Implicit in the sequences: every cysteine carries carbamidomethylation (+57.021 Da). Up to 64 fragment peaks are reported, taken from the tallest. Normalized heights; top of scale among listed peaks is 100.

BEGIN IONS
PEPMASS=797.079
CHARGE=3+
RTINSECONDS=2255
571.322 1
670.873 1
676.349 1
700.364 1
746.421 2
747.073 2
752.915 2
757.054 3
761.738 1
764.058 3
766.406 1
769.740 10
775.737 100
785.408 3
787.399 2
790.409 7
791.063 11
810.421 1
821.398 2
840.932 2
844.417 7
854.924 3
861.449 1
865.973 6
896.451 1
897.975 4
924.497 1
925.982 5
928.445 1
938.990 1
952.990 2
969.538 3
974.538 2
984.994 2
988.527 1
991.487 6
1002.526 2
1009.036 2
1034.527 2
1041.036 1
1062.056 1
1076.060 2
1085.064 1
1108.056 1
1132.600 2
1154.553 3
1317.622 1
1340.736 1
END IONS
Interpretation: QYFRPEFLNRLDEM(ox)IVFR - very strong
Mods: oxidation on M14 | Formula: C110H165N29O29S | Calculated mass: 2388.2049 Da | Matched intensity: 22% | Cleavages seen: 9 of 17 | Neutral mass: 2388.215 Da | Order not fixed by the main ion series: Q1-R4, P5-E6, F7-R10, L11-D12
Fragment matches: 676.349: b10++ | 746.421: y6-CH4SO | 790.409: b12++ | 791.063: p-H2O+++ | 810.421: y6 | 821.398: b6 | 840.932: y13-NH3++ | 854.924: b13++ | 861.449: y7-CH4SO | 865.973: y14-CH4SO++ | 897.975: y14++ | 928.445: b14++ | 974.538: y8-CH4SO | 984.994: b15++ | 1034.527: b16++ | 1041.036: y16-NH3++ | 1108.056: b17++

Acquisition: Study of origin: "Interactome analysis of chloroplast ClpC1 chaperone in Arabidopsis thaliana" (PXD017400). The sample comes from Arabidopsis thaliana. Recorded for this sample: material: rosette leaf, StrepTactin affinity eluate. Proteolysis: trypsin. For these measurements the instrument was Q Exactive.